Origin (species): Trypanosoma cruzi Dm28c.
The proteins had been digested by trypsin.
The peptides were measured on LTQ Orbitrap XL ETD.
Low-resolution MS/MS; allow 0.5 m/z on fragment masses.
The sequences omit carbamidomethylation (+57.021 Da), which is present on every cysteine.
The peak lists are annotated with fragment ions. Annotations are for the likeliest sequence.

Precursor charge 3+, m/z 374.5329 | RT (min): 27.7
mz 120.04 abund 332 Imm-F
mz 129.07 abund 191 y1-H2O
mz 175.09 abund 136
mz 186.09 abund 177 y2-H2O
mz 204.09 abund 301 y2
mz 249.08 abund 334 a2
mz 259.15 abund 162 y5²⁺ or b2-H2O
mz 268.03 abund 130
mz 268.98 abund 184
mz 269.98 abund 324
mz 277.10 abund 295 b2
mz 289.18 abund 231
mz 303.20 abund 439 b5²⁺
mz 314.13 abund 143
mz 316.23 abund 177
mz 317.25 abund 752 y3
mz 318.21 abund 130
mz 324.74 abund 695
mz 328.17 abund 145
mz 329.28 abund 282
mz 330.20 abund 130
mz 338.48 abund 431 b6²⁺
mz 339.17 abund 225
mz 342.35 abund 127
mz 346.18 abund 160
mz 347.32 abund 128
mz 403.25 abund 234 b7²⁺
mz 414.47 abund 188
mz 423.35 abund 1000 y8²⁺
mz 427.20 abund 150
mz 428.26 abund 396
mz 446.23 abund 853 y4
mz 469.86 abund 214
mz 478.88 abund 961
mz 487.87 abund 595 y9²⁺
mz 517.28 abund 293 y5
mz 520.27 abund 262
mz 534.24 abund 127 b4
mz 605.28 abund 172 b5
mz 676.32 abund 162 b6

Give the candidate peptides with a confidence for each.
FEKEAAEIGK (firm, 99%)

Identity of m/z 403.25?
For m/z 403.25, the assignment is b7²⁺: the first 7 residues (FEKEAAE), charge 2+.

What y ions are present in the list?
y2, y3, y4, y5, y8 and y9.